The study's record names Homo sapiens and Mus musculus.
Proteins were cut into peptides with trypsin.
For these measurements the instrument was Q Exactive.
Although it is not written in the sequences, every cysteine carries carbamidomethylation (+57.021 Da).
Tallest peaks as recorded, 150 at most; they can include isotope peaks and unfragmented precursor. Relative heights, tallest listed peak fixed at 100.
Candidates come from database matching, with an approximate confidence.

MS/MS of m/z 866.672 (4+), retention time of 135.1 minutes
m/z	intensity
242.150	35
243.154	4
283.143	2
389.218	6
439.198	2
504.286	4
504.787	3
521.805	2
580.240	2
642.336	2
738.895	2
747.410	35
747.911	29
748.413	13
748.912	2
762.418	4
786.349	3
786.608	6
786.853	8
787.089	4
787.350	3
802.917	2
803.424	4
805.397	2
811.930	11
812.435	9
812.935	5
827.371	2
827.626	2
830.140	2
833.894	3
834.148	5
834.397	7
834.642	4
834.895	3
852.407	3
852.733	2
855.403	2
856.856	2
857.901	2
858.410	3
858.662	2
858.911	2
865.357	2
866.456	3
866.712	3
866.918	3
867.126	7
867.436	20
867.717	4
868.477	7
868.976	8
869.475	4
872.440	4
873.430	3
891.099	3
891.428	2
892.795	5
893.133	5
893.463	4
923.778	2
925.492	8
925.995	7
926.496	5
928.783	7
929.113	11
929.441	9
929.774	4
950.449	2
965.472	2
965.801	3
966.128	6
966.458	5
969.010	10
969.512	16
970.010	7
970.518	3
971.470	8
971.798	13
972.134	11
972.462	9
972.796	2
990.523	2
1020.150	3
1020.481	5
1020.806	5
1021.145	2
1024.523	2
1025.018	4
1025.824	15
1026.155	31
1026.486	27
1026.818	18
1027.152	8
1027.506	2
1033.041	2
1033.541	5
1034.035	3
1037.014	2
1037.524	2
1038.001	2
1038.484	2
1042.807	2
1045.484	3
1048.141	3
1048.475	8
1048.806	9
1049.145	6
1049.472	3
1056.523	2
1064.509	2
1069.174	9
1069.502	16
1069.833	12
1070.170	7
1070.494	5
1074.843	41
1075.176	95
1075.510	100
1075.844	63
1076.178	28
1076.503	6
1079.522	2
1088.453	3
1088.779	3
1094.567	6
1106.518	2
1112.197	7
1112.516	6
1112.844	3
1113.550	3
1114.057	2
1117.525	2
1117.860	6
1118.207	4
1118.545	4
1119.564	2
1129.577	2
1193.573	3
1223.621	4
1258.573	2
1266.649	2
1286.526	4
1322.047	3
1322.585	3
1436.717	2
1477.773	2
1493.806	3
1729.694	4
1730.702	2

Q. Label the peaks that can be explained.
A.
mz,ion
1075.51,y25³⁺+2i
1075.18,y25³⁺+i
1075.84,y25³⁺+3i
1074.84,y25³⁺
242.15,b2
747.41,y12²⁺
1026.16,y24³⁺+i
747.91,y12²⁺+i
1026.49,y24³⁺+2i
1026.82,y24³⁺+3i
969.51,y16²⁺+i
1025.82,y24³⁺
971.80,y23³⁺+i
748.41,y12²⁺+2i
972.13,y23³⁺+2i
811.93,y13²⁺
929.11,y22³⁺+i
969.01,y16²⁺
929.44,y22³⁺+2i
972.46,y23³⁺+3i
812.44,y13²⁺+i
925.49,y15²⁺
971.47,y23³⁺
868.98,y14²⁺+i
926.00,y15²⁺+i
868.48,y14²⁺
928.78,y22³⁺
970.01,y16²⁺+2i
389.22,b3
1117.86,y26³⁺+i
926.50,y15²⁺+2i
812.94,y13²⁺+2i
1033.54,y17²⁺+i
929.77,y22³⁺+3i
504.29,y8²⁺
1025.02,y17-NH3²⁺+i
869.48,y14²⁺+2i
803.42,y13-NH3²⁺
243.15,b2+i
1034.04,y17²⁺+2i
970.52,y16²⁺+3i
504.79,y8²⁺+i
1493.81,y12
1024.52,y17-NH3²⁺
1033.04,y17²⁺
642.34,y10²⁺
802.92,y13-H2O²⁺
1079.52,b8
1117.53,y26³⁺
748.91,y12²⁺+3i
990.52,y8-NH3
738.90,y12-NH3²⁺
1119.56,y9-NH3
439.20,int QFY
1266.65,y10-NH3

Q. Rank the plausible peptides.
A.
1. LQFYQNRECCQSNLEPLFEGYIETLRR: very strong, 99%